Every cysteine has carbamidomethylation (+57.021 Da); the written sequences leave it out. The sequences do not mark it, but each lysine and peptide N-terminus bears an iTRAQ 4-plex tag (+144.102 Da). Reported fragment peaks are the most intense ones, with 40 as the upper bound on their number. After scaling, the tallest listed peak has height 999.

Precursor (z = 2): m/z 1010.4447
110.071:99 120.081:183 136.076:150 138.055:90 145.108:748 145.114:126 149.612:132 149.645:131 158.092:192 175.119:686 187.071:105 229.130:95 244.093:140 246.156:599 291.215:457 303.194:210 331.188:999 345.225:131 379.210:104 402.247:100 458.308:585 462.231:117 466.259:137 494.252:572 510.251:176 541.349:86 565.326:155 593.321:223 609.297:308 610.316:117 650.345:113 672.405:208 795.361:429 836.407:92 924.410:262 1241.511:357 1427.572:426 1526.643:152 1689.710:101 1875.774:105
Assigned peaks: 120.081 (Imm-F) | 136.076 (Imm-Y) | 145.108 (whole tag) | 158.092 (y1-NH3+) | 175.119 (y1+) | 187.071 (int GE) | 229.130 (y2-NH3+) | 244.093 (int GEG) | 246.156 (y2+) | 303.194 (a1+) | 331.188 (b1+) | 462.231 (y4+) | 466.259 (a2+) | 494.252 (b2+) | 565.326 (a3+) | 593.321 (b3+) | 609.297 (y5+) | 650.345 (b4+) | 795.361 (y7+) | 836.407 (b6+) | 924.410 (y8+) | 1241.511 (y11+) | 1427.572 (y13+) | 1526.643 (y14+) | 1689.710 (y15+)
ID: WYVGEGMEEGEFSEAR
P(correct): 99%
PTMs: only the fixed ones | Formula: C86[13C]3H126N21[15N]O30S | Intensity explained: 74% | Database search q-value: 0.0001 | Precursor neutral mass: 2018.875 Da

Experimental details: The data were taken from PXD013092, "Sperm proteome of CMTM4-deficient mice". organism=Mus musculus. The sample: material: sperm; itraq mix: Cmtm4 knockout and wild type. Proteins were cut into peptides with trypsin. Instrument used: Q Exactive.